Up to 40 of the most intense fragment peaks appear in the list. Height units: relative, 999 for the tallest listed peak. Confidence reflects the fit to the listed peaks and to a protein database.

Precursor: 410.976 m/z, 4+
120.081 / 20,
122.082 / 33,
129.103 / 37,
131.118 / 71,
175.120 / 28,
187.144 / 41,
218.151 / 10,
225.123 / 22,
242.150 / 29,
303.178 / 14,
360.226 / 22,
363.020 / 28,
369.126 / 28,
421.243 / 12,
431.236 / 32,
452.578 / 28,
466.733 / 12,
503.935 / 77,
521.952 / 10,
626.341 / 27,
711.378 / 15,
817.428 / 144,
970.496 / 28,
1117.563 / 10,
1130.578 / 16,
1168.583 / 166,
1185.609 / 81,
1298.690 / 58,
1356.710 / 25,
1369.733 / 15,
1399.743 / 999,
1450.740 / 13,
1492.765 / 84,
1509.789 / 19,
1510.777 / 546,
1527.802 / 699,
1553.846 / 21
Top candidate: LQTLPRDSSPSRQR
Certainty: firm
PTMs: none
Theoretical neutral mass: 1639.8754 Da
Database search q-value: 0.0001
From protein: Small ribosomal subunit protein uS14 (rpsN, P0AG61)
Protein positions: 48-61
Taxon: Escherichia coli
Precursor neutral mass: 1639.875 Da
Residues the ladder does not order: P5-R6, S8-R12
Peak identities:
120.081 / 20 <unassigned>,
122.082 / 33 <unassigned>,
129.103 / 37 <unassigned>,
131.118 / 71 <unassigned>,
175.120 / 28 <y1>,
187.144 / 41 <unassigned>,
218.151 / 10 <unassigned>,
225.123 / 22 <b2-NH3>,
242.150 / 29 <b2>,
303.178 / 14 <y2>,
360.226 / 22 <unassigned>,
363.020 / 28 <unassigned>,
369.126 / 28 <unassigned>,
421.243 / 12 <unassigned>,
431.236 / 32 <unassigned>,
452.578 / 28 <unassigned>,
466.733 / 12 <y8^2>,
503.935 / 77 <unassigned>,
521.952 / 10 <unassigned>,
626.341 / 27 <y5-NH3>,
711.378 / 15 <unassigned>,
817.428 / 144 <y7>,
970.496 / 28 <unassigned>,
1117.563 / 10 <unassigned>,
1130.578 / 16 <unassigned>,
1168.583 / 166 <y10-NH3>,
1185.609 / 81 <y10>,
1298.690 / 58 <y11>,
1356.710 / 25 <unassigned>,
1369.733 / 15 <unassigned>,
1399.743 / 999 <y12>,
1450.740 / 13 <unassigned>,
1492.765 / 84 <unassigned>,
1509.789 / 19 <y13-H2O>,
1510.777 / 546 <y13-NH3>,
1527.802 / 699 <y13>,
1553.846 / 21 <unassigned>

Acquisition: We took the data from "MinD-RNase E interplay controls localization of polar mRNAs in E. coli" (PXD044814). The origin of the sample is Escherichia coli. Conditions of this sample: strain: chi1488 (minicell-producing); material: minicells (cell poles); extract: anti-GFP pull-down of MS2-GFP-bound RNA, on-bead tryptic digest. Proteins were proteolysed with trypsin. The instrument used was Q Exactive Plus. Peaks come from MaxQuant's processed lists, in which most multiply charged fragments are given as 1+.